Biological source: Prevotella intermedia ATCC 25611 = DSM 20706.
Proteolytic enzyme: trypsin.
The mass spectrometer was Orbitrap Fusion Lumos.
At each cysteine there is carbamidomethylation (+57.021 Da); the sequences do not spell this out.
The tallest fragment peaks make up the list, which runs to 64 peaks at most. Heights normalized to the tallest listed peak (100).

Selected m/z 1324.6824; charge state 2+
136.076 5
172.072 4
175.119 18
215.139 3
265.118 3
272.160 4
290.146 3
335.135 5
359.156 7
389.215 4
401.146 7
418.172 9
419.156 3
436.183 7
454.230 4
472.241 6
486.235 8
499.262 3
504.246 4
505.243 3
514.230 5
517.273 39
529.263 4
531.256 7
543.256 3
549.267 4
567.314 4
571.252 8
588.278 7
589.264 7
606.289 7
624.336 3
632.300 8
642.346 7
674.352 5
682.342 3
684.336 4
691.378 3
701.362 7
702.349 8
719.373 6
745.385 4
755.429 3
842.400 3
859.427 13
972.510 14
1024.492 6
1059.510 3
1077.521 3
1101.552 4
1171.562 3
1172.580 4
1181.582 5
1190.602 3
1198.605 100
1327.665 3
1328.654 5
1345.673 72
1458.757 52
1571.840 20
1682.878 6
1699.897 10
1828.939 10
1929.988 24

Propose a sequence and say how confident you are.
GNYTLGITEQIIFPEINIDQVDR
Chance of being right: 0.99

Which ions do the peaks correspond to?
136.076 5 imm. Y
172.072 4 b(2)
175.119 18 y(1)
215.139 3 internal TL
265.118 3 internal YT
272.160 4 internal TLG
290.146 3 y(2)
335.135 5 b(3)
359.156 7 internal TEQ
389.215 4 y(3)
401.146 7 unassigned
418.172 9 b(4)-H2O
419.156 3 b(4)-NH3
436.183 7 b(4)
454.230 4 internal PEIN
472.241 6 internal ITEQ
486.235 8 unassigned
499.262 3 y(4)-H2O
504.246 4 unassigned
505.243 3 unassigned
514.230 5 unassigned
517.273 39 y(4)
529.263 4 unassigned
531.256 7 b(5)-H2O
543.256 3 unassigned
549.267 4 b(5)
567.314 4 internal PEINI
571.252 8 unassigned
588.278 7 b(6)-H2O
589.264 7 b(6)-NH3
606.289 7 b(6)
624.336 3 unassigned
632.300 8 y(5)
642.346 7 unassigned
674.352 5 unassigned
682.342 3 internal PEINID
684.336 4 unassigned
691.378 3 a(7)
701.362 7 b(7)-H2O
702.349 8 b(7)-NH3
719.373 6 b(7)
745.385 4 y(6)
755.429 3 unassigned
842.400 3 y(7)-NH3
859.427 13 y(7)
972.510 14 y(8)
1024.492 6 unassigned
1059.510 3 b(10)-H2O
1077.521 3 b(10)
1101.552 4 y(9)
1171.562 3 unassigned
1172.580 4 unassigned
1181.582 5 y(10)-NH3
1190.602 3 b(11)
1198.605 100 y(10)
1327.665 3 y(11)-H2O
1328.654 5 y(11)-NH3
1345.673 72 y(11)
1458.757 52 y(12)
1571.840 20 y(13)
1682.878 6 y(14)-NH3
1699.897 10 y(14)
1828.939 10 y(15)
1929.988 24 y(16)

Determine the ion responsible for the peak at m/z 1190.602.
The ion observed at m/z 1190.602 is b(11). It represents the first 11 residues (GNYTLGITEQI), charge 1+.

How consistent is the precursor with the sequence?
Calculation gives m/z 1324.6819, hence an error of +0.3 ppm.

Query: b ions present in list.
b2, b3, b4, b5, b6, b7, b10 and b11.

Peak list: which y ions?
y1, y2, y3, y4, y5, y6, y7, y8, y9, y10, y11, y12, y13, y14, y15 and y16.